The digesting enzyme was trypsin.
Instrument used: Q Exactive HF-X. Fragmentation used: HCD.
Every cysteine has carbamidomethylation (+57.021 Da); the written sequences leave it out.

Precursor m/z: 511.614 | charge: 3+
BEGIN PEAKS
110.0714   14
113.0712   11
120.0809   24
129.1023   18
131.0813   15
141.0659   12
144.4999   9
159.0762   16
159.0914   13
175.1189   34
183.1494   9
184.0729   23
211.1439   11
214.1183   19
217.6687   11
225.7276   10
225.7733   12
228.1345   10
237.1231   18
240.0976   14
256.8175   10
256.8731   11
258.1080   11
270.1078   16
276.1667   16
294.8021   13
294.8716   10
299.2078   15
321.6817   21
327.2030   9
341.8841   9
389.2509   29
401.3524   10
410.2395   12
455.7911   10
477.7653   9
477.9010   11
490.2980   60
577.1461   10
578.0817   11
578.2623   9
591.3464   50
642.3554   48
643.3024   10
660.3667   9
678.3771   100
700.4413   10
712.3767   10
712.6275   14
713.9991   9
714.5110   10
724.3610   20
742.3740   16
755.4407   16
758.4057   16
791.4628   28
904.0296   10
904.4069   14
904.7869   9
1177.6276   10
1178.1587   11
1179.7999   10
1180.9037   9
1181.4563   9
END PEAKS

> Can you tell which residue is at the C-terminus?
That is arginine (R).

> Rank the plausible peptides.
GTEQLGGVLSTTLTR
Match probability: 0.99
Runners-up: none close

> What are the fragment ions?
175.12 y1, 276.17 y2, 389.25 y3, 490.30 y4, 591.35 y5, 678.38 y6, 791.46 y7, 159.08 b2, 643.30 b7, 742.37 b8, 660.37 y6-H2O, 141.07 b2-H2O, 270.11 b3-H2O, 724.36 b8-H2O, 131.08 a2, 214.12 internal GGV, 228.13 internal LGG, 240.10 internal EQ-H2O, 258.11 internal EQ, 327.20 internal LGGV

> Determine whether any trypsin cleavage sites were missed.
None were missed.

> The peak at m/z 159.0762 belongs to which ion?
Peak m/z 159.0762 -> b2: the first 2 residues (GT), charge 1+.